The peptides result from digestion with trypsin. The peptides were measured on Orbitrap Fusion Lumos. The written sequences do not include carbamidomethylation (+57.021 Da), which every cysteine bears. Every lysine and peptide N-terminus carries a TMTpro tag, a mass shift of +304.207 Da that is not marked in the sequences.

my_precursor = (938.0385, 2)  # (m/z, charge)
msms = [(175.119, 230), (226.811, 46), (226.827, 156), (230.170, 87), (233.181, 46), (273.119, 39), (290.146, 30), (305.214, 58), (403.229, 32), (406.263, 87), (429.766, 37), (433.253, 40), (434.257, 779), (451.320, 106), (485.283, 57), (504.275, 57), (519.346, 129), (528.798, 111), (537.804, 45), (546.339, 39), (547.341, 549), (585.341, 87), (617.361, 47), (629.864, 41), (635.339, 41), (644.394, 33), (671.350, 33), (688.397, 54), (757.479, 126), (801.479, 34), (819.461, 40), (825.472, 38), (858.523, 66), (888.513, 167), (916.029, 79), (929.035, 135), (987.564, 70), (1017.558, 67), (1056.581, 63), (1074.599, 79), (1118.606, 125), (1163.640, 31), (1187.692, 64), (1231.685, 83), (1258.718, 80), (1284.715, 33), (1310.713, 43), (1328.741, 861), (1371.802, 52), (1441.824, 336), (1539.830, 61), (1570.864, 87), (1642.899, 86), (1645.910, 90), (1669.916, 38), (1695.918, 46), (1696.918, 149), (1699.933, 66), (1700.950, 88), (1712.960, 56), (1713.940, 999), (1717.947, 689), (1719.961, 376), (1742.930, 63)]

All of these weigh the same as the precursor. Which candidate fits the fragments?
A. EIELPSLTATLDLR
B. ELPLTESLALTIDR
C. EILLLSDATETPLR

B, ELPLTESLALTIDR. Matched fragment ions of the b and y series: 11 for A, 24 for B and 6 for C.

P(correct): 0.99
Fragment matches:
175.119,y1
273.119,y2-NH3
290.146,y2
305.214,whole tag
403.229,y3
406.263,a1
434.257,b1
504.275,y4
519.346,a2
547.341,b2
617.361,y5
644.394,b3
688.397,y6
757.479,b4
801.479,y7
858.523,b5
888.513,y8
929.035,precursor-H2O^2+
987.564,b6
1017.558,y9
1056.581,b7-H2O
1074.599,b7
1118.606,y10
1187.692,b8
1231.685,y11
1258.718,b9
1328.741,y12
1371.802,b10
1441.824,y13
1700.950,b13